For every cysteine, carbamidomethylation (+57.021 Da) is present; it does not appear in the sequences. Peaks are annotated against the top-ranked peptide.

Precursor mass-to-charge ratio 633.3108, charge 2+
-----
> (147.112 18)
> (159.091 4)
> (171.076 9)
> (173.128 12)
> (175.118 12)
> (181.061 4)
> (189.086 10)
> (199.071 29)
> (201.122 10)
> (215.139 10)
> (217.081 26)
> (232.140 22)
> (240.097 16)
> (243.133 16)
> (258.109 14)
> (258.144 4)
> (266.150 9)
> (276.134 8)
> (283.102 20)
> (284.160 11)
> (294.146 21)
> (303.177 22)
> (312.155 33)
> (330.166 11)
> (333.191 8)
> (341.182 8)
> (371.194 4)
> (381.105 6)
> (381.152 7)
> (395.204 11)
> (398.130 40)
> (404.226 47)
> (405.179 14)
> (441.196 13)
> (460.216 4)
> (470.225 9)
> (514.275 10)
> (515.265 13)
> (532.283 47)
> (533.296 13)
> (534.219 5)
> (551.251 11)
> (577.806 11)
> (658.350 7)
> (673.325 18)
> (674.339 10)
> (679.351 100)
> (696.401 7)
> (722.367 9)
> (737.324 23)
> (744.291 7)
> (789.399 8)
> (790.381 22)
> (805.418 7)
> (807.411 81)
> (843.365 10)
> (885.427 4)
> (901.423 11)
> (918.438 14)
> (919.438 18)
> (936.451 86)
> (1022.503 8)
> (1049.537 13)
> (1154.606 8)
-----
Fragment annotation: 173.128 (int SI-CO), 175.118 (y1), 189.086 (a2), 199.071 (b2-H2O), 201.122 (int SI), 215.139 (int IE-CO), 217.081 (b2), 232.140 (y2), 240.097 (int EQ-H2O), 243.133 (int IE), 258.109 (int EQ), 276.134 (int QF), 303.177 (y3), 312.155 (b3-H2O), 330.166 (b3), 371.194 (int IEQ), 395.204 (y7-H2O²⁺), 404.226 (y4), 405.179 (int EQF), 441.196 (b4-H2O), 460.216 (y8-NH3²⁺), 514.275 (y5-H2O), 532.283 (y5), 679.351 (y6), 789.399 (y7-H2O), 790.381 (y7-NH3), 807.411 (y7), 918.438 (y8-H2O), 936.451 (y8), 1049.537 (y9)
First choice: ESIEQFQTAGR
Est. probability: 0.99
Modified residues: none; Chemical formula: C53H84N16O20; Theoretical neutral mass: 1264.6048 Da; Precursor error: +1.8 ppm; Backbone bonds with an ion: 9 of 10; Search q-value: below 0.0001

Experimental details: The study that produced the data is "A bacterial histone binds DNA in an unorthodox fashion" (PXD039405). Recorded for this sample: organism: Bdellovibrio bacteriovorus; material: cells; extract: whole cell extract; method: Q Exactive, HCD, 120 min gradient. The protein sample was treated with trypsin for digestion. The data were collected using HCD fragmentation.